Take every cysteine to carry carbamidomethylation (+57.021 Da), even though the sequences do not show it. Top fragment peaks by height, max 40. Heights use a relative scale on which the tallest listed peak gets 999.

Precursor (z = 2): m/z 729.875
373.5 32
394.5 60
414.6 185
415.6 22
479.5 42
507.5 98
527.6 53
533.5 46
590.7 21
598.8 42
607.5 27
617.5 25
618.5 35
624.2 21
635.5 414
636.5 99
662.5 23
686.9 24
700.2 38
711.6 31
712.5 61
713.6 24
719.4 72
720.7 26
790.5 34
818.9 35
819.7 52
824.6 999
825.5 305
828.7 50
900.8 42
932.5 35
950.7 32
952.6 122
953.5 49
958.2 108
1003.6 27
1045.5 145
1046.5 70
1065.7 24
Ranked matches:
1. FDMLQPEAIPAAR, 0.99
Formula: C65H103N17O19S; Calculated monoisotopic mass: 1457.7337 Da; Cleavages seen: 5 of 12; Protein's organism: Chlamydomonas reinhardtii
Peak identities: 824.6 is y8; 635.5 is b5; 825.5 is y8+i; 414.6 is y4; 1045.5 is b9; 952.6 is y9; 636.5 is b5+i; 507.5 is b4; 1046.5 is b9+i; 394.5 is b3; 527.6 is y5; 953.5 is y9+i; 533.5 is y10^2; 479.5 is a4; 618.5 is b5-NH3; 607.5 is a5; 617.5 is b5-H2O; 415.6 is y4+i

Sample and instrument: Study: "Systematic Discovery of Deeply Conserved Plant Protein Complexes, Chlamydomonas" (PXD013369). The sample was taken from Chlamydomonas reinhardtii. For digestion, trypsin was used. Fragmentation type: CID. MS2 resolution: low (0.5 m/z tolerance).